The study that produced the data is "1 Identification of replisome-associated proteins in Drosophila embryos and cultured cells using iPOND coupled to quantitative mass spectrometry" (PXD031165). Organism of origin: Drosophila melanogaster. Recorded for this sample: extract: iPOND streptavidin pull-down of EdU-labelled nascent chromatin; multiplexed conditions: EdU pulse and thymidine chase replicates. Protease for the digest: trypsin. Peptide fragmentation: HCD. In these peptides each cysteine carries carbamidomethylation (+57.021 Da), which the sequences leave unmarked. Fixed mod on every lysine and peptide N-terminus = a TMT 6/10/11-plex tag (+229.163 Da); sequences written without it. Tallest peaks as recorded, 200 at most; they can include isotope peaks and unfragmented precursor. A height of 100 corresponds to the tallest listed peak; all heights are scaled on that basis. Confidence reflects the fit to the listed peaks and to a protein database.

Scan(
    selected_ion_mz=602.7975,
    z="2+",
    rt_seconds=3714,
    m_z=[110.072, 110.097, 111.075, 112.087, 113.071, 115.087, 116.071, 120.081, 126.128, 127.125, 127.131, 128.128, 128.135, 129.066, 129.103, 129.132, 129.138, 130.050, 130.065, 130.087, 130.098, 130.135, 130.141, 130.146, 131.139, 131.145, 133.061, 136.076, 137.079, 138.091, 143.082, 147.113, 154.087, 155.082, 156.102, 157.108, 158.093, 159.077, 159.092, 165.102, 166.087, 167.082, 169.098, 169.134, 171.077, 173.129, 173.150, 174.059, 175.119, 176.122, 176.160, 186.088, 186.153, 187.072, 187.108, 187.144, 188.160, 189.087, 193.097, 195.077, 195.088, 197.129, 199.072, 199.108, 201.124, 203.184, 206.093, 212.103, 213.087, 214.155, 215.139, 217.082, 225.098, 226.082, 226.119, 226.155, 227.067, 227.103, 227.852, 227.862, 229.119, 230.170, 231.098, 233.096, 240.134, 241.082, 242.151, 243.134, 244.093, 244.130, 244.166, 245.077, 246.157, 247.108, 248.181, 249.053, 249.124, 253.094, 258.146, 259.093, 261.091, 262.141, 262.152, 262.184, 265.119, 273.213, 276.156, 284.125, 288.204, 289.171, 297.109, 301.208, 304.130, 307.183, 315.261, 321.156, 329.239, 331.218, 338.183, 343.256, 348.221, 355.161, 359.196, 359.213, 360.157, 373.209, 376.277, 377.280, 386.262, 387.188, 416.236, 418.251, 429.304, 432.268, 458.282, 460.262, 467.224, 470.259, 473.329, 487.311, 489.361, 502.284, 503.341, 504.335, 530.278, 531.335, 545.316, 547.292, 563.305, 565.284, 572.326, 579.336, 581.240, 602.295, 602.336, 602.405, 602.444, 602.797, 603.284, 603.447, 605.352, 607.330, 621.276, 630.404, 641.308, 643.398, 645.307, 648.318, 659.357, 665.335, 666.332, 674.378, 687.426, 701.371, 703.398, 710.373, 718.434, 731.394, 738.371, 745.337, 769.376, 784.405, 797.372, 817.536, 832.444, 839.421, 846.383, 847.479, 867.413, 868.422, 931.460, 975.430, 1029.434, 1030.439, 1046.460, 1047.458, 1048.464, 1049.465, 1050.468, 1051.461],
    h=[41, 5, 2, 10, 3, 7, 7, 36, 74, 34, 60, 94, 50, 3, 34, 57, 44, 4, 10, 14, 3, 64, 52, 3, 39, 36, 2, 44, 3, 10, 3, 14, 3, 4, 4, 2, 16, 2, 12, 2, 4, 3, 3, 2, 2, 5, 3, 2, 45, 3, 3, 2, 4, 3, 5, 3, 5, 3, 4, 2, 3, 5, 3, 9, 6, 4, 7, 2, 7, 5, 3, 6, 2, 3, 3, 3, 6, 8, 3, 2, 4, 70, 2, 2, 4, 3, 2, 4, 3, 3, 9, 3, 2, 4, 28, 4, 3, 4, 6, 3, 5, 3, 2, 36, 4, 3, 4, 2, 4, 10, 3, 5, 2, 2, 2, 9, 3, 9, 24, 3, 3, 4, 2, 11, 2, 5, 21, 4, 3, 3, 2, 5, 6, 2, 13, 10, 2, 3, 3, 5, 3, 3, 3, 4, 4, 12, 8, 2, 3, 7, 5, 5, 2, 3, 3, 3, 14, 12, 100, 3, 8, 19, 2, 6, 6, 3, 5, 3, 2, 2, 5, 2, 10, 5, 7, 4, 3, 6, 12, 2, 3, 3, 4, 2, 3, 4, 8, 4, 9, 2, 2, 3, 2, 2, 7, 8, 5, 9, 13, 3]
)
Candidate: ETFMEYR (probable)
Chemical formula: C51[13C]4H82N11[15N]O16S | Theoretical neutral mass: 1203.5797 Da | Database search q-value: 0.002 | Organism: Drosophila melanogaster | Order taken from the database: none
Peak assignments: 112.09 (imm(R-NH3)) | 120.08 (imm(F)) | 126.13 (reporter) | 127.13 (reporter) | 127.13 (reporter) | 128.13 (reporter) | 128.14 (reporter) | 129.13 (reporter) | 129.14 (reporter) | 130.14 (reporter) | 130.14 (reporter) | 130.15 (reporter) | 131.14 (reporter) | 131.15 (reporter) | 136.08 (imm(Y)) | 137.08 (imm(Y) iso1) | 157.11 (y(1)-H2O) | 158.09 (y(1)-NH3) | 175.12 (y(1)) | 176.12 (y(1) iso1) | 230.17 (intact tag) | 321.16 (y(2)-NH3) | 331.22 (a(1)) | 338.18 (y(2)) | 359.21 (b(1)) | 432.27 (a(2)) | 460.26 (b(2)) | 467.22 (y(3)) | 579.34 (a(3)) | 581.24 (y(4)-NH3) | 602.80 (precursor(2+)) | 607.33 (b(3)) | 710.37 (a(4)) | 738.37 (b(4)) | 745.34 (y(5)) | 839.42 (a(5)) | 846.38 (y(6)) | 867.41 (b(5)) | 868.42 (b(5) iso1)